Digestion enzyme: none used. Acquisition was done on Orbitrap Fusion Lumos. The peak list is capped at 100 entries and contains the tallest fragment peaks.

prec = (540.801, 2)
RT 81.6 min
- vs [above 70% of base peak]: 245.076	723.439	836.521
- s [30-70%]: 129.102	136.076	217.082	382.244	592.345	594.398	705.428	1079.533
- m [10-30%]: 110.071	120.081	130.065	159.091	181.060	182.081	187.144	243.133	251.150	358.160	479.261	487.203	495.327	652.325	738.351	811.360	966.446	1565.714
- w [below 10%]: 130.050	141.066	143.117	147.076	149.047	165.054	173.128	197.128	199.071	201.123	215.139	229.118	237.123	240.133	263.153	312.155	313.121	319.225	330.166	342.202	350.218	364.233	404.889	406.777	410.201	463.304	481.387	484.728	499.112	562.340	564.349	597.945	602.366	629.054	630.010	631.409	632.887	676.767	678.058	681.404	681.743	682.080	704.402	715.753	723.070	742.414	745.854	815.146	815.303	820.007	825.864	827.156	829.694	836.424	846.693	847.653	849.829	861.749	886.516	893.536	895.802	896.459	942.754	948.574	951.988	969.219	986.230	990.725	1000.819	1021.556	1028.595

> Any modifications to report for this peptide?
No reportable modification.

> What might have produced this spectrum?
1) DELEVIHLI (prob. 99%)

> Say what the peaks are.
382.244 is y3, 495.327 is y4, 594.398 is y5, 723.439 is y6, 836.521 is y7, 245.076 is b2, 358.160 is b3, 487.203 is b4, 364.233 is y3-18, 705.428 is y6-18, 217.082 is a2, 330.166 is a3, 342.202 is internal-LEV, 350.218 is internal-VIH, 463.304 is internal-VIHL, 479.261 is internal-EVIH, 110.071 is imm. H

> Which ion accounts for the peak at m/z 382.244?
The ion observed at m/z 382.244 is y3. It represents the last 3 residues (HLI), charge 1+.

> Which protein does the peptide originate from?
RNA-binding protein RO60 (RO60, P10155), residues 240 to 248.

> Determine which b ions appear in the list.
b2, b3 and b4.

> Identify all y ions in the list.
y3, y4, y5, y6 and y7.